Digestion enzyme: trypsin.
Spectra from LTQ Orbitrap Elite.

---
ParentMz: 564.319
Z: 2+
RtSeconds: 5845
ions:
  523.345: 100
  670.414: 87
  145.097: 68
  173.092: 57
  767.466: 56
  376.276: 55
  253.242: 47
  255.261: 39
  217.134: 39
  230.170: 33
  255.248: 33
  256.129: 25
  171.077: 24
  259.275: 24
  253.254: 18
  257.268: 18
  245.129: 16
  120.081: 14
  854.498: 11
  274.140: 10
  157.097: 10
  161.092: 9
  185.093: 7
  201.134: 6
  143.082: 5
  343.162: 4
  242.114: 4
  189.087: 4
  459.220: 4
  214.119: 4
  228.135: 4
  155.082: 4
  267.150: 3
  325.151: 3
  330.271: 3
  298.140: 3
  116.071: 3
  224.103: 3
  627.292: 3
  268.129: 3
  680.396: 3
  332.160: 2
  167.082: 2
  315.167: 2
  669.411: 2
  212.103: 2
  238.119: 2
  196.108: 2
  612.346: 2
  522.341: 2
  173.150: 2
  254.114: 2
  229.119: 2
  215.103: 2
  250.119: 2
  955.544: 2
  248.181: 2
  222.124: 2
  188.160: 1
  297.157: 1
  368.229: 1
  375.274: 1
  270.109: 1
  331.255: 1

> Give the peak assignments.
y2 (523.345), y3 (670.414), a2 (145.097), b2 (173.092), y4 (767.466), y1 (376.276), int PF-CO (217.134), whole tag (230.170), b3-H2O (256.129), int TS-H2O (171.077), int PF (245.129), F immonium (120.081), y5 (854.498), b3 (274.140), int SP-CO (157.097), int TS-CO (161.092), int SP (185.093), b4-H2O (343.162), int TS (189.087), b2-H2O (155.082), int SPF (332.160), int SP-H2O (167.082), y6 (955.544)

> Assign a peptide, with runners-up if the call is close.
TATSPFFK(tmt)
Confidence: 0.99